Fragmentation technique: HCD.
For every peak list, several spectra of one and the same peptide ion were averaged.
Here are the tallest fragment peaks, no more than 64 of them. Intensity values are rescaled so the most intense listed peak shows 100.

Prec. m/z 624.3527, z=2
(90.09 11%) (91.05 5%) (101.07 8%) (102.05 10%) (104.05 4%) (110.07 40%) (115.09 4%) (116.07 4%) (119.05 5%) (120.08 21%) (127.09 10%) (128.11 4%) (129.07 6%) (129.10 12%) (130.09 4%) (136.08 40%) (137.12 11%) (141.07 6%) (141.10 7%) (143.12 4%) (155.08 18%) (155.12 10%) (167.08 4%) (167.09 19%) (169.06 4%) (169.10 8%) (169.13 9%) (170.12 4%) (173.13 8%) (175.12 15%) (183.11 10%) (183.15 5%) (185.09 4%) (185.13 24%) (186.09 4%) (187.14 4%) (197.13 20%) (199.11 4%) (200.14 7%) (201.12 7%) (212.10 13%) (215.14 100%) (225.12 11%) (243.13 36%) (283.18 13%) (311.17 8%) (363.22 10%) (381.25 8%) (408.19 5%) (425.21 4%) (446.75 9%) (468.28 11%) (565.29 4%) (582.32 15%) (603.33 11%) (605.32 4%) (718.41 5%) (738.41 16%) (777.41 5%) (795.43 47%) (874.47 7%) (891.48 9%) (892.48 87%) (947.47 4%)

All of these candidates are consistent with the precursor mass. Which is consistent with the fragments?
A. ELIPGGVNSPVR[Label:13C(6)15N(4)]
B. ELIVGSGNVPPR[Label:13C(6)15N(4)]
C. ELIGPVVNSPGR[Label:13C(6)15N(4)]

A, peptide ELIPGGVNSPVR[Label:13C(6)15N(4)]. b and y ions matched to peaks: 9 for A, 4 for B and 5 for C.

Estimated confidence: 0.99
Ions assigned: {"215.14": "a2", "892.48": "y9", "795.43": "y8", "243.13": "b2", "185.13": "y1", "197.13": "PV internal", "155.08": "PG internal", "738.41": "y7", "582.32": "y5", "212.10": "PGG internal", "468.28": "y4", "225.12": "b2-H2O", "102.05": "a1", "127.09": "PG-CO internal", "446.75": "y9 2+", "169.13": "PV-CO internal", "311.17": "PGGV internal", "381.25": "y3", "874.47": "y9-H2O", "777.41": "y8-H2O", "167.08": "SP-H2O internal", "947.47": "b10-NH3", "425.21": "PGGVN internal", "565.29": "y5-NH3", "185.09": "SP internal"}